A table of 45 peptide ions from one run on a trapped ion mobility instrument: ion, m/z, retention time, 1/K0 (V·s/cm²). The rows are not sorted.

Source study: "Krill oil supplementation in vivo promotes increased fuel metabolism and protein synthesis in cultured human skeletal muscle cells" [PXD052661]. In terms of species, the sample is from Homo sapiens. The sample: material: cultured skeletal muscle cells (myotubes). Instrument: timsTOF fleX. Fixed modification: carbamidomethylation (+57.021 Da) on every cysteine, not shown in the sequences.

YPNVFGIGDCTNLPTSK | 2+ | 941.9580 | 36.7 min | 1.034
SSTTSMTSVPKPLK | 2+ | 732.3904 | 15.9 min | 0.939
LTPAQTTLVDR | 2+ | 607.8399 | 18.3 min | 0.862
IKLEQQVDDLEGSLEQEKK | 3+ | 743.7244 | 28.5 min | 0.910
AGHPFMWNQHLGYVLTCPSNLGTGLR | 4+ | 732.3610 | 39.2 min | 0.895
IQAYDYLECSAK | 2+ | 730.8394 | 24.6 min | 0.929
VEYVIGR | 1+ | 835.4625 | 16.1 min | 1.215
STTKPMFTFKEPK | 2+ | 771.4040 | 17.0 min | 0.947
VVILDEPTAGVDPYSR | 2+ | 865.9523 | 32.0 min | 0.993
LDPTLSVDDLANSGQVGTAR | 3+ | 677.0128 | 34.1 min | 0.855
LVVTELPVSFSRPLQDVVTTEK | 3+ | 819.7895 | 45.9 min | 0.867
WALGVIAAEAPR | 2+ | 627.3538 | 36.3 min | 0.919
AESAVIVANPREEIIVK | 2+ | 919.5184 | 26.1 min | 1.093
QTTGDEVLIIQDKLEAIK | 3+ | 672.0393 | 37.9 min | 0.899
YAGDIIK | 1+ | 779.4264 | 14.2 min | 1.165
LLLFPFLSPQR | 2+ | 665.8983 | 56.0 min | 0.861
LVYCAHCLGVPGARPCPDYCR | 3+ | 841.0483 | 22.3 min | 0.957
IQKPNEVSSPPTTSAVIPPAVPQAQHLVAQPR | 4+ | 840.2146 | 30.3 min | 0.984
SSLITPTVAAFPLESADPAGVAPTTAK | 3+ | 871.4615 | 47.8 min | 0.897
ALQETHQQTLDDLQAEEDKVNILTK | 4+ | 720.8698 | 31.1 min | 0.860
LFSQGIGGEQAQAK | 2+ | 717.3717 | 17.9 min | 0.908
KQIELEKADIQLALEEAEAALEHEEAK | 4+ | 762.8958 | 49.7 min | 0.915
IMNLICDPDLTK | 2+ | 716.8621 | 34.1 min | 0.913
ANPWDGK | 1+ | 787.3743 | 10.9 min | 1.155
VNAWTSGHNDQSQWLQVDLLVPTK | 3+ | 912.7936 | 44.8 min | 0.914
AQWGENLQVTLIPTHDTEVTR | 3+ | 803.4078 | 35.9 min | 0.872
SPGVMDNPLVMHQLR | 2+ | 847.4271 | 28.8 min | 1.000
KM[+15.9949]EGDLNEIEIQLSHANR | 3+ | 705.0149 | 25.2 min | 0.880
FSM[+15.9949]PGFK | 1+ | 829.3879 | 14.8 min | 1.211
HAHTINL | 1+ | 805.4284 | 9.3 min | 1.181
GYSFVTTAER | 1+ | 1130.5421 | 19.2 min | 1.276
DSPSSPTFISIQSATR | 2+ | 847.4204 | 31.2 min | 0.947
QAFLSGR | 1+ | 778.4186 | 12.6 min | 1.143
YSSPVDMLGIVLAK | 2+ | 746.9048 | 53.1 min | 0.919
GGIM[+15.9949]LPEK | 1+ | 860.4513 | 16.8 min | 1.217
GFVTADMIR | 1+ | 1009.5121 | 26.3 min | 1.275
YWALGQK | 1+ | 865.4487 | 18.8 min | 1.232
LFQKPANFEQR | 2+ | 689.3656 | 15.5 min | 0.893
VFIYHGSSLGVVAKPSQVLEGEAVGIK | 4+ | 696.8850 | 35.8 min | 0.897
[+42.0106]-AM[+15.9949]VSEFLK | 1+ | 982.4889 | 36.6 min | 1.272
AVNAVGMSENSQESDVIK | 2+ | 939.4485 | 21.2 min | 1.022
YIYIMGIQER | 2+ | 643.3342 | 32.4 min | 0.869
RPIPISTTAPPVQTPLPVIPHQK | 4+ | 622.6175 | 32.2 min | 0.884
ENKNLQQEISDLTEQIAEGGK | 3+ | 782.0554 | 45.3 min | 0.859
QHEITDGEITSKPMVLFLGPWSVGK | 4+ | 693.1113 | 46.8 min | 0.867